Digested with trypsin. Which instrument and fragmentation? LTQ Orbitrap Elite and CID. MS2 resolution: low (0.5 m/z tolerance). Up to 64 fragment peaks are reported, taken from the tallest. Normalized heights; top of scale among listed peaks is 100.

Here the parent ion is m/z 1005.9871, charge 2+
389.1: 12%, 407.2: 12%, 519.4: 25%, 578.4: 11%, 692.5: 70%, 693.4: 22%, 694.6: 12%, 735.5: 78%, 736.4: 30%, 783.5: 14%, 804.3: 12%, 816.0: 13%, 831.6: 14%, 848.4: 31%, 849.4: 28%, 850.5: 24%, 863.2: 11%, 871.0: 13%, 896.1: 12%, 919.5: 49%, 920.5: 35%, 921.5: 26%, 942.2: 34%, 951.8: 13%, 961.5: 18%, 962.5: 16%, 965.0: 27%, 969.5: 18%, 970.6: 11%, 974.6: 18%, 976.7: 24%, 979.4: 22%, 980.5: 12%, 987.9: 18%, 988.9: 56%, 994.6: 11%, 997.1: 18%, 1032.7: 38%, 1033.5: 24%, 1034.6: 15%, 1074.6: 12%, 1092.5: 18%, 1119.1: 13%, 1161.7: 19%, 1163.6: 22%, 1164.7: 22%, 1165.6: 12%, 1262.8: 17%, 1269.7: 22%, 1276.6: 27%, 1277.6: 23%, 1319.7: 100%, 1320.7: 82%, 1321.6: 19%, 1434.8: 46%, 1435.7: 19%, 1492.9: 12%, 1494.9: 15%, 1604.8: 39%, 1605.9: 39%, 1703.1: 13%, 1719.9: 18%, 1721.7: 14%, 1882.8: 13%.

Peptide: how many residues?
A total of 18 residues.

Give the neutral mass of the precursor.
M = (m/z − 1.00728) × 2 = 2009.960 Da.

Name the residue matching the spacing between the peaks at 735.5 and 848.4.
The two peaks differ by 112.9; this matches leucine or isoleucine (L/I), residue mass 113.1.

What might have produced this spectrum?
1) KYDGLDGTELAISESQER - high

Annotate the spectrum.
407.2 [b3]; 519.4 [y4]; 692.5 [b6]; 693.4 [b6 13C]; 735.5 [y6]; 736.4 [y6 13C]; 848.4 [y7]; 850.5 [b8]; 919.5 [y8]; 920.5 [y8 13C]; 942.2 [y17++]; 961.5 [b9-H2O]; 997.1 [prec-H2O++]; 1032.7 [y9]; 1033.5 [y9 13C]; 1074.6 [b10-H2O]; 1092.5 [b10]; 1161.7 [y10]; 1163.6 [b11]; 1262.8 [y11]; 1319.7 [y12]; 1320.7 [y12 13C]; 1434.8 [y13]; 1435.7 [y13 13C]; 1492.9 [b14]; 1604.8 [y15]; 1605.9 [y15 13C]; 1719.9 [y16]; 1882.8 [y17]

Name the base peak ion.
Ion y12 is the peak at m/z 1319.7: the last 12 residues (GTELAISESQER), charge 1+.

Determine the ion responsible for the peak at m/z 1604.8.
That peak, m/z 1604.8, is y15: the last 15 residues (GLDGTELAISESQER), charge 1+.

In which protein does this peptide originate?
Phosphoribosylformylglycinamidine synthase (purL, A0AAX3H3P0), residues 543 to 560; it is shared, with other genes numbering 2.